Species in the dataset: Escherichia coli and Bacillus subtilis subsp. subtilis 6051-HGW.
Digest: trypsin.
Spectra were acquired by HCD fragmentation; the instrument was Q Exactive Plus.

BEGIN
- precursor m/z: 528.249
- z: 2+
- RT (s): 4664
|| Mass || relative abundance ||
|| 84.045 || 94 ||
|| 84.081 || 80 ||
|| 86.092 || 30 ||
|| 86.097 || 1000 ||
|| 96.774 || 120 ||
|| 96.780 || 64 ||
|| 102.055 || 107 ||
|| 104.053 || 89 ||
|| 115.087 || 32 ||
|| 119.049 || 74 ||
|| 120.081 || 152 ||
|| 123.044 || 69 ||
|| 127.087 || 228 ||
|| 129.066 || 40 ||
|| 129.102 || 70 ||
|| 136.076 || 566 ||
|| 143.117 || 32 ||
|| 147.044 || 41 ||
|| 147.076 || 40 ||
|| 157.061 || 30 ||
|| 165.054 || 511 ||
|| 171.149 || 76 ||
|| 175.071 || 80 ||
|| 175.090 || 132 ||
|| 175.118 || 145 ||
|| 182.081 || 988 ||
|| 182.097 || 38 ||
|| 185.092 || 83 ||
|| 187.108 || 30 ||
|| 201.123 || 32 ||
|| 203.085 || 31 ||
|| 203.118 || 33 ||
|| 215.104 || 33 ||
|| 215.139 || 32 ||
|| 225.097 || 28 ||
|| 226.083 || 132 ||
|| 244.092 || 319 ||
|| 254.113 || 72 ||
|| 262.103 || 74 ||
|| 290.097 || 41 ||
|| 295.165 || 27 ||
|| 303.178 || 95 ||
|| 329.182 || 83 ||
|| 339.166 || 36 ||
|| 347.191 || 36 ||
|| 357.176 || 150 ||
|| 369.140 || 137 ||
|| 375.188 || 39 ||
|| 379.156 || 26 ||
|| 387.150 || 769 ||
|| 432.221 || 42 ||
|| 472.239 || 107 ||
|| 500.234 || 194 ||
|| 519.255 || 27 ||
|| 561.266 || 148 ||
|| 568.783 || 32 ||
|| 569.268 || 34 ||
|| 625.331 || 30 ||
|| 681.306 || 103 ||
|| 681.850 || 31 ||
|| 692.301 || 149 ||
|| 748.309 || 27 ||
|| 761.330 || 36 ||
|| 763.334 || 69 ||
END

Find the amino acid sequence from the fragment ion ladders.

The uncharged mass of the precursor at m/z 528.249 (2+) is 1054.483 Da.

Starting from water plus a proton (19.018), the y series reads from the C-terminus:
y1 182.081: +163.063 = Y
y2 295.165: +113.084 = L/I
y(n) 681.306: +386.141 = a gap (residues unknown)
Last y ion to whole peptide (MH+): 374.18 = a gap (residues unknown)

Here is the b series, read from the N-terminus and starting from a proton (1.007):
b2 175.071: +174.064 = tentatively S + S
b3 262.103: +87.032 = S
b4 375.188: +113.085 = L/I
b5 472.239: +97.051 = P
b(n) 761.330: +289.091 = a gap that could be C(+57.02) + E
Final b -> MH+ less water: 276.15 = a gap that could be L/I + Y

Result: [gap 174.064]SLP[gap 289.091]LY, incomplete where a mass is shown. Each L may be isoleucine.

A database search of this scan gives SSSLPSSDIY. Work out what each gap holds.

- SS: calculated 174.064, observed 174.064
- SSD: calculated 289.091, observed 289.091
The whole peptide comes to 1054.482 Da, against 1054.483 measured.

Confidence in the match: 99%
Assigned peaks: imm(L/I) = 86.10, imm(Y) = 136.08, a2 = 147.08, b2-H2O = 157.06, b2 = 175.07, y1 = 182.08, internal-PS = 185.09, internal-SL = 201.12, b3-H2O = 244.09, b3 = 262.10, internal-SSD = 290.10, y2 = 295.17, a4 = 347.19, b4-H2O = 357.18, b4 = 375.19, internal-PSSD = 387.15, b5 = 472.24, internal-PSSDI = 500.23, y6 = 681.31, b8 = 761.33